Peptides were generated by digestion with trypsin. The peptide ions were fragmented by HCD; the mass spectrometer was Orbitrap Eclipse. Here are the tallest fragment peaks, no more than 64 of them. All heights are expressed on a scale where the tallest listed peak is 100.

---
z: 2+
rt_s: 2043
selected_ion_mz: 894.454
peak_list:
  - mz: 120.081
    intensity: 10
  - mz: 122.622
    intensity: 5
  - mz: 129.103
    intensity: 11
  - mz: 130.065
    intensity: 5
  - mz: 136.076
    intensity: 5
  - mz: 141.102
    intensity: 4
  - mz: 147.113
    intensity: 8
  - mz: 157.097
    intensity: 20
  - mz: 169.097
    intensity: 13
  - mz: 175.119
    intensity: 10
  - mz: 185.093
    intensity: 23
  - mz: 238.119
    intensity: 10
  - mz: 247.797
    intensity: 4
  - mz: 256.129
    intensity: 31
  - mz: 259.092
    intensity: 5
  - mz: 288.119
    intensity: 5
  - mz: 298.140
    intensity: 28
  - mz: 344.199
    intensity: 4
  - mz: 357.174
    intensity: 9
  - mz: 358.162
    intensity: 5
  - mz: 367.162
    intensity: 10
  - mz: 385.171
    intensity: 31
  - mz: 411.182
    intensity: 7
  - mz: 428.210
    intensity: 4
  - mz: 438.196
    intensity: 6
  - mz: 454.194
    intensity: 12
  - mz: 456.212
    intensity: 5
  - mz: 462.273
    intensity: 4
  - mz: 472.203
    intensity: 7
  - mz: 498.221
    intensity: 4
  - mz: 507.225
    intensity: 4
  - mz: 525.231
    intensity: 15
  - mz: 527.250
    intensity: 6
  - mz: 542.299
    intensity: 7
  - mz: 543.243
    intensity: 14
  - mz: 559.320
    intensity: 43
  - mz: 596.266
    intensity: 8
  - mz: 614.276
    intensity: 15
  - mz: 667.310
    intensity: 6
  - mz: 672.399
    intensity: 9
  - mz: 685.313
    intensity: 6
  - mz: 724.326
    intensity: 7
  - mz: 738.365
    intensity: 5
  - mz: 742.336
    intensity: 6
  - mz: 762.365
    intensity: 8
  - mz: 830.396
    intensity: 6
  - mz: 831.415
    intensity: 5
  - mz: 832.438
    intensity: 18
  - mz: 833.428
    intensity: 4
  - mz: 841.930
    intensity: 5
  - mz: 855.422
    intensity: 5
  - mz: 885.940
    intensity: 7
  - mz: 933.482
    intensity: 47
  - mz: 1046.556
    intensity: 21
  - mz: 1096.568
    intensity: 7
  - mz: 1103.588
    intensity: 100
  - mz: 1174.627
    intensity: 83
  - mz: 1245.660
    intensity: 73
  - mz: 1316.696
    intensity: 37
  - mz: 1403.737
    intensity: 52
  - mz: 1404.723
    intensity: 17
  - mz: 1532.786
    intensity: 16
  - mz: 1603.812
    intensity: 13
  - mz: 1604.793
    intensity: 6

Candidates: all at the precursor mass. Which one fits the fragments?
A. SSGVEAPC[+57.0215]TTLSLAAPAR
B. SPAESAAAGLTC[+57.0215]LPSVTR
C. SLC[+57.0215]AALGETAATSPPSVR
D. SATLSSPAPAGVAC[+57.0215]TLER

B
For the b and y ions, the match counts are 1 for A, 23 for B, 1 for C and 1 for D.

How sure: almost certain
Peak annotations: 141.102 -> internal PA-CO | 157.097 -> a2 | 169.097 -> internal PA | 175.119 -> y1 | 185.093 -> b2 | 238.119 -> b3-H2O | 256.129 -> b3 | 288.119 -> internal AES | 298.140 -> internal PAE | 357.174 -> a4 | 367.162 -> b4-H2O | 385.171 -> b4 | 454.194 -> b5-H2O | 456.212 -> internal PAESA | 462.273 -> y4 | 472.203 -> b5 | 525.231 -> b6-H2O | 542.299 -> y5-NH3 | 543.243 -> b6 | 559.320 -> y5 | 596.266 -> b7-H2O | 614.276 -> b7 | 667.310 -> b8-H2O | 672.399 -> y6 | 685.313 -> b8 | 724.326 -> b9-H2O | 742.336 -> b9 | 832.438 -> y7 | 841.930 -> y17-H2O²⁺ | 855.422 -> b10 | 885.940 -> precursor-NH3²⁺ | 933.482 -> y8 | 1046.556 -> y9 | 1103.588 -> y10 | 1174.627 -> y11 | 1245.660 -> y12 | 1316.696 -> y13 | 1403.737 -> y14 | 1532.786 -> y15 | 1603.812 -> y16